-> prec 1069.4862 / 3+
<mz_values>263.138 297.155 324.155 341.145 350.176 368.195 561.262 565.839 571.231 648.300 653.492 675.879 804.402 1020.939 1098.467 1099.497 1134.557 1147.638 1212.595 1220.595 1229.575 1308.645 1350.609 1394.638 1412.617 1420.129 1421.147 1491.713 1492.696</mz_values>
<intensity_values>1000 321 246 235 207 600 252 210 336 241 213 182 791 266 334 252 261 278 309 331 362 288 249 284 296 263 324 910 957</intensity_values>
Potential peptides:
1. AQPAPPELNSESEDYSPSSSETVRSPNSPF (0.90)
Modifications: none
Monoisotopic mass: 3205.4324 Da
Mass error: +1.4 ppm
Matched intensity: 55%
Backbone bonds with an ion: 12 of 29
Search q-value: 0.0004
Protein's organism: Mus musculus
Identified fragments:
ion	m/z
y2	263.138
y3	350.176
y5	561.262
y6	648.300
y7	804.402
y11	1220.595
y13	1394.638
y14	1491.713
y26++	1420.129
b3	297.155
b4	368.195
b11	1134.557
b13	1350.609
int(PPE)	324.155

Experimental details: The sample is from Mus musculus. Conditions of this sample: strain: C57BL/6; material: forebrain; time: postnatal day 0; genotype: Mettl14 conditional knockout (Nestin-Cre); treatment: Ythdf2 antibody pull-down; extract: co-immunoprecipitation, in-gel digest. The peptides result from digestion with trypsin. Instrument = Q Exactive Plus; fragmentation = HCD.